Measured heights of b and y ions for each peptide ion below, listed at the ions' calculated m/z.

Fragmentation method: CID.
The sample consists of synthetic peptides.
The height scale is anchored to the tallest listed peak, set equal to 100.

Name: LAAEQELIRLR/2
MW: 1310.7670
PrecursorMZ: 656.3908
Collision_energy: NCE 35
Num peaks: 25
185.13 2 b2
256.17 9 b3
288.20 26 y2
335.74 6 y5^2+
385.21 10 b4
400.26 9 y6^2+
444.30 11 y3
464.29 100 y7^2+
513.27 9 b5
528.81 16 y8^2+
557.39 13 y4
564.33 37 y9^2+
569.33 2 b10^2+
599.85 28 y10^2+
642.31 20 b6
670.47 21 y5
755.39 10 b7
799.51 8 y6
868.48 6 b8
927.57 5 y7
1024.58 26 b9
1056.62 1 y8
1127.65 2 y9
1137.66 28 b10
1198.69 1 y10

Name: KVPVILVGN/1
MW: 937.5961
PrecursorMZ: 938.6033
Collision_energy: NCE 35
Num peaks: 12
289.15 1 y3
325.22 1 b3
402.23 2 y4
424.29 5 b4
515.32 3 y5
537.38 10 b5
614.39 1 y6
650.46 25 b6
711.44 46 y7
749.53 100 b7
806.55 49 b8
810.51 7 y8

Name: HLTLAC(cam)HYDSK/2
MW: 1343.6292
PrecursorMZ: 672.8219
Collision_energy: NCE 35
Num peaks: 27
234.14 13 y2
251.15 36 b2
349.17 4 y3
352.20 5 b3
405.17 1 y6^2+
417.21 2 b7^2+
440.68 1 y7^2+
465.28 3 b4
497.23 1 y8^2+
498.74 2 b8^2+
512.24 7 y4
536.32 8 b5
547.75 4 y9^2+
556.25 14 b9^2+
599.77 12 b10^2+
604.29 15 y10^2+
649.29 8 y5
696.35 5 b6
809.32 12 y6
833.41 7 b7
880.36 18 y7
993.45 18 y8
996.47 9 b8
1094.49 100 y9
1111.50 46 b9
1198.53 3 b10
1207.58 10 y10

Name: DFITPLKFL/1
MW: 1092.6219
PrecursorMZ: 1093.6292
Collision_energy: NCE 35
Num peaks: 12
376.19 4 b3
407.27 27 y3
477.23 16 b4
520.35 3 y4
574.29 8 b5
617.40 100 y5
687.37 13 b6
718.45 28 y6
815.47 8 b7
831.53 6 y7
962.53 53 b8
978.60 11 y8

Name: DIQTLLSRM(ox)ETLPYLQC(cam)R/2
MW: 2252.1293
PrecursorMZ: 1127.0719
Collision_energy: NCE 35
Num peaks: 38
335.15 2 y2
357.18 2 b3
458.22 6 b4
463.21 5 y3
537.78 16 b9^2+
571.31 7 b5
576.29 8 y4
590.29 2 y9^2+
602.31 3 b10^2+
663.81 1 y10^2+
684.39 7 b6
739.36 6 y5
757.90 2 b13^2+
771.42 5 b7
785.38 6 y12^2+
836.41 64 y6
839.43 4 b14^2+
841.92 6 y13^2+
898.46 7 y14^2+
927.53 15 b8
948.99 5 y15^2+
949.49 27 y7
1013.02 7 y16^2+
1050.54 74 y8
1069.56 100 y17^2+
1074.56 27 b9
1179.58 10 y9
1203.60 32 b10
1304.65 7 b11
1326.62 12 y10
1417.74 36 b12
1514.79 1 b13
1569.75 3 y12
1677.85 3 b14
1682.84 1 y13
1790.94 3 b15
1896.97 1 y15
1918.99 5 b16